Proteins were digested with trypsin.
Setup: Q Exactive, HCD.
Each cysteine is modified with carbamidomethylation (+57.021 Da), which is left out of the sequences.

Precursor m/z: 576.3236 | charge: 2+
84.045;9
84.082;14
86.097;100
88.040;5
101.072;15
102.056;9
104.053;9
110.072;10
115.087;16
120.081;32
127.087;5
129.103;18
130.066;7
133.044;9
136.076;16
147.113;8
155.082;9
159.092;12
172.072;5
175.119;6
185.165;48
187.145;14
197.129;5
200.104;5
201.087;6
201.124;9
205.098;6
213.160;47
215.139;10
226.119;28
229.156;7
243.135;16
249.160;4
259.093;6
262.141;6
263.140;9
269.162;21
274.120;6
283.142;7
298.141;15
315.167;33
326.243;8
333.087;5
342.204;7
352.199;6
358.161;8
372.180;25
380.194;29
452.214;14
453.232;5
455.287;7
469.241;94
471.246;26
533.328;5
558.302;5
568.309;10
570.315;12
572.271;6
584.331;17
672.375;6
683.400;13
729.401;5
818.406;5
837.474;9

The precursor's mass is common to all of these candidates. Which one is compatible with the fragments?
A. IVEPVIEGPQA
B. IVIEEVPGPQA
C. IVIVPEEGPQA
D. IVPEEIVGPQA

The answer is B, IVIEEVPGPQA. Series b and y, matched ions: 4 for A, 9 for B, 4 for C and 4 for D.

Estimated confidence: 0.99
Peak assignments: 84.045 = imm. E-H2O, 86.097 = imm. L/I, 101.072 = imm. Q, 102.056 = imm. E, 127.087 = internal PG-CO, 155.082 = internal PG, 185.165 = a2, 197.129 = internal VP, 200.104 = y2-H2O, 201.087 = y2-NH3, 213.160 = b2, 215.139 = internal IE-CO, 226.119 = internal PQ, 243.135 = internal IE, 259.093 = internal EE, 283.142 = internal GPQ, 298.141 = y3-NH3, 315.167 = y3, 326.243 = b3, 342.204 = internal VIE, 358.161 = internal EEV, 372.180 = internal IEE, 380.194 = internal PGPQ, 452.214 = y5-NH3, 455.287 = b4, 469.241 = y5, 471.246 = internal VIEE, 568.309 = y6, 584.331 = b5, 683.400 = b6, 837.474 = b8